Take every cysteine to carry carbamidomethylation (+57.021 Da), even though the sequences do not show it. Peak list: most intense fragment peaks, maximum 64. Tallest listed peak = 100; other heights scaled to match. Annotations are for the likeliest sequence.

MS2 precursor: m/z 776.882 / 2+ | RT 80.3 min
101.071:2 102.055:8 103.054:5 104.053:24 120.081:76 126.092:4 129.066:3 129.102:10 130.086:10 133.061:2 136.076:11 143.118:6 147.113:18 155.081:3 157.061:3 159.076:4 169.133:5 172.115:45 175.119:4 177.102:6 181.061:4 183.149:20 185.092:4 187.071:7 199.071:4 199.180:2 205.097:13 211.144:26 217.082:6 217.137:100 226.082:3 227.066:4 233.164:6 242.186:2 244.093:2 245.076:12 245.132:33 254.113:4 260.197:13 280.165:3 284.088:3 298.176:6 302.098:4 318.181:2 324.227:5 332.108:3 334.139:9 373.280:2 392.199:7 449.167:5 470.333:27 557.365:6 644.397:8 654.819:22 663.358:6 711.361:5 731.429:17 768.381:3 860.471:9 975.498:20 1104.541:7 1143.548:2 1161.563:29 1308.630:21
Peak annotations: 147.113 [y_1 +K], 260.197 [y_2 +I], 373.280 [y_3 +L], 470.333 [y_4 +P], 557.365 [y_5 +S], 644.397 [y_6 +S], 731.429 [y_7 +S], 860.471 [y_8 +E], 975.498 [y_9 +D], 1104.541 [y_10 +E], 1161.563 [y_11 +G], 1308.630 [y_12 +F], 654.819 [y_12²⁺], 711.361 [y_13²⁺ +L], 245.132 [b_2 +ML], 392.199 [b_3 +F], 129.102 [y_1-H2O], 130.086 [y_1-NH3], 242.186 [y_2-H2O], 1143.548 [y_11-H2O], 217.137 [a_2], 159.076 [GE-CO internal], 177.102 [FG-CO internal], 183.149 [PL-CO internal], 185.092 [SP internal], 187.071 [GE internal], 199.071 [ES-H2O internal], 205.097 [FG internal], 211.144 [PL internal], 217.082 [ES internal], 227.066 [ED-H2O internal], 245.076 [ED internal], 280.165 [SPL-H2O internal], 284.088 [GED-H2O internal], 298.176 [SPL internal], 302.098 [GED internal], 318.181 [LFG internal], 324.227 [PLI internal], 332.108 [DES internal], 334.139 [FGE internal], 449.167 [FGED internal], 102.055 [E immonium], 104.053 [M immonium], 120.081 [F immonium]
Plausible peptides: {"MLFGEDESSSPLIK": "firm, 99%"}
Elemental formula: C68H109N15O24S | Monoisotopic mass: 1551.7491 Da | Share of listed intensity explained: 84% | Bond coverage: 13 of 13 | Taxon: Brugia malayi | Precursor neutral mass: 1551.749 Da | Stretches of unproven order: none

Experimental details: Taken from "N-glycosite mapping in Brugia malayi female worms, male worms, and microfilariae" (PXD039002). Organism: Brugia malayi. Digestion of the proteins employed trypsin. Spectra from Q Exactive, fragmentation method HCD.